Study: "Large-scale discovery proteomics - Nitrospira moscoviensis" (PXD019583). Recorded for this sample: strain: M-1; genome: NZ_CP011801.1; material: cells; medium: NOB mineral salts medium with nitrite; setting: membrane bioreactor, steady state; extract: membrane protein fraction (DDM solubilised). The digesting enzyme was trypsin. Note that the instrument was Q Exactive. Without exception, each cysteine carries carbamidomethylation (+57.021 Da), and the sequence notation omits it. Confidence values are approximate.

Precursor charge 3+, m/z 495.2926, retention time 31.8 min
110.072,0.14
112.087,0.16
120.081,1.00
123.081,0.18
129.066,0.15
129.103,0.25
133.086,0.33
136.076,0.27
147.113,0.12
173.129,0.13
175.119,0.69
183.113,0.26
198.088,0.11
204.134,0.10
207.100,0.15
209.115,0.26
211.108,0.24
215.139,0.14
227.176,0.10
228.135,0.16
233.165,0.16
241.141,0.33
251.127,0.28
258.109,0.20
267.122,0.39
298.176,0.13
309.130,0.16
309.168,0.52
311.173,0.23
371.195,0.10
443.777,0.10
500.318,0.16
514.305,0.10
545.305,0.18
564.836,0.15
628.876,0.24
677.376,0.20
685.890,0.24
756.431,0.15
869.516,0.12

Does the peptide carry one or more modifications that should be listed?
No, none.

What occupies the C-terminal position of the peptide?
Arginine (R).

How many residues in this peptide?
Number of residues: 13.

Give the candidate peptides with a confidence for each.
LNGAEILLESLRR (prob. 0.99)

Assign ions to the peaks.
immonium R-NH3 = 112.087 | y1 = 175.119 | b2-NH3 = 211.108 | b2 = 228.135 | internal GAE = 258.109 | internal GAEI = 371.195 | y7^2 = 443.777 | y8^2 = 500.318 | y4-NH3 = 514.305 | y9^2 = 564.836 | y11^2 = 628.876 | y12-NH3^2 = 677.376 | y12^2 = 685.890 | y6-NH3 = 756.431 | y7-NH3 = 869.516

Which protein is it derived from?
Acetolactate synthase (ilvI, A0A0K2G8J7), residues 3 to 15.

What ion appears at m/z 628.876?
m/z 628.876 is labelled y11^2, which refers to the last 11 residues (GAEILLESLRR), charge 2+.